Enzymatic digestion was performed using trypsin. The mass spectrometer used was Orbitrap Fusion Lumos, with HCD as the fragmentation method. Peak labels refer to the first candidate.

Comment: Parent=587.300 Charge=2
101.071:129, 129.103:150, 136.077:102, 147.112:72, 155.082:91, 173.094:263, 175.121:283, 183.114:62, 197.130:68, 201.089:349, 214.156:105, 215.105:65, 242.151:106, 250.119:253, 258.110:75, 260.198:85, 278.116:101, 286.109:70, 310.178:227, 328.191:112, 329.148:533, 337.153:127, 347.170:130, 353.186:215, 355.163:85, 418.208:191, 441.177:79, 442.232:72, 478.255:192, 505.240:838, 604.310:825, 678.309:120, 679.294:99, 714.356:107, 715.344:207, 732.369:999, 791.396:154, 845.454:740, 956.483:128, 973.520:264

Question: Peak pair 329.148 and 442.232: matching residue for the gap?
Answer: The step is 113.084; leucine or isoleucine (L/I) has residue mass 113.084 and matches it.

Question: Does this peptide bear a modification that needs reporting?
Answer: Modifications to report: none.

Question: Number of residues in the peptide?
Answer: 11 residues in total.

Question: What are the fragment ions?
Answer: 175.121 y1 +R, 347.170 y3 +GD, 418.208 y4 +A, 505.240 y5 +S, 604.310 y6 +V, 732.369 y7 +Q, 845.454 y8 +L, 973.520 y9 +Q, 201.089 b2 +AE, 329.148 b3 +Q, 442.232 b4 +L, 714.356 y7-H2O, 715.344 y7-NH3, 956.483 y9-NH3, 478.255 y9-H2O²⁺, 173.094 a2, 214.156 int. QL-CO, 242.151 int. QL, 258.110 int. EQ, 101.071 imm(Q)

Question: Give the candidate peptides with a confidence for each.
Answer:
- AEQLQVSAGDR [0.99]

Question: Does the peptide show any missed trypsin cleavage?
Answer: It has none.

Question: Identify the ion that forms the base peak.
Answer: m/z 732.369 is assigned as y7, that is, the last 7 residues (QVSAGDR), charge 1+.

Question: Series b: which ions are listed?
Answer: b2, b3 and b4.